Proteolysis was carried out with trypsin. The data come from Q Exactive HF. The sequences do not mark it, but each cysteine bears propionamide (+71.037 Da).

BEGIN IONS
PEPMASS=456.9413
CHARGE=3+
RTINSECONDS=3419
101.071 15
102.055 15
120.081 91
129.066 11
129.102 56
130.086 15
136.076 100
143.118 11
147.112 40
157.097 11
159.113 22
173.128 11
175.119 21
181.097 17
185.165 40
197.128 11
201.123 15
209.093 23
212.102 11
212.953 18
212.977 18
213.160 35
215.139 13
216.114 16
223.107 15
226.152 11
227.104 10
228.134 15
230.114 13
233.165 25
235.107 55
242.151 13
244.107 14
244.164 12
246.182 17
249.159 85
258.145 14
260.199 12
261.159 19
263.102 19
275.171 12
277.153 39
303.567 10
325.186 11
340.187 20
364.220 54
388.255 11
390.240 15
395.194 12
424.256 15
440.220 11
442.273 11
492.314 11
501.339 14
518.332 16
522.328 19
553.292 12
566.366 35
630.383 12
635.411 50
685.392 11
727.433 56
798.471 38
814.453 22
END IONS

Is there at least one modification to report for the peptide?
No modification to report.

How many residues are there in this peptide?
Residue count: 13.

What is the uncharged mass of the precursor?
1367.802 Da, found by subtracting 1.00728 from the m/z and multiplying the difference by 3.

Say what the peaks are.
y1 +K	147.112
y2 +Q	275.171
y3 +I	388.255
y4 +L	501.339
y5 +E	630.383
y6 +P	727.433
y6++	364.220
b2 +VL	213.160
y1-H2O	129.102
y1-NH3	130.086
y2-NH3	258.145
b5-H2O	424.256
a2	185.165
int GAT-H2O	212.102
int GAT	230.114
int LGA	242.151
int PEL	340.187
immonium Q	101.071
immonium E	102.055

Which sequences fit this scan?
VLGATLSPELIQK [99%]